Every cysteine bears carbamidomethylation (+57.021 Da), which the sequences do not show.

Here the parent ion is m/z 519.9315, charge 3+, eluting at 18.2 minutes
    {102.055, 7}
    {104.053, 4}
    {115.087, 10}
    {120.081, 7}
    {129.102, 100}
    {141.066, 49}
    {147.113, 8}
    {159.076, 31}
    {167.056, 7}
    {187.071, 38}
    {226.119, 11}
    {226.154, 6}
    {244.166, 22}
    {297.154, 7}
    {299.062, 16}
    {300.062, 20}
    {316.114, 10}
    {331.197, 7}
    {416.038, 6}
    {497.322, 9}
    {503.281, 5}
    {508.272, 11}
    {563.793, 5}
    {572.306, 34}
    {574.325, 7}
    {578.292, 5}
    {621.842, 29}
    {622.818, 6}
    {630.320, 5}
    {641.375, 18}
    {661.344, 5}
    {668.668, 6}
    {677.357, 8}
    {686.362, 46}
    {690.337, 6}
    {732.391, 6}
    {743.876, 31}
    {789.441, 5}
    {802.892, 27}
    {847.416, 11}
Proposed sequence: ADEVQRSMGSPRPK [99%]
Calculated monoisotopic mass: 1556.7729 Da
Error: -0.2 ppm
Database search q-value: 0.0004
Source protein: Beta-adducin (ADD2, P35612)
Termini: one end was not made by the enzyme
Stretches of unproven order: R6-M8, G9-S10, P11-R12
Annotated peaks: y1-H2O = 129.10; y12++ = 686.36; b2 = 187.07; y10++ = 572.31; a2 = 159.08; y13++ = 743.88; y11++ = 621.84; y2 = 244.17; y6 = 641.38; y9++ = 508.27; b3 = 316.11; y4 = 497.32; y12-H2O++ = 677.36; y1 = 147.11; immonium E = 102.06; y2-H2O = 226.15; y10-NH3++ = 563.79; immonium M = 104.05

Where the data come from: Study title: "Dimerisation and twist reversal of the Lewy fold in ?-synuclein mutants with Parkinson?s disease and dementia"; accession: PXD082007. Derived from Homo sapiens. Digestion enzyme: trypsin. Fragmentation was carried out by HCD.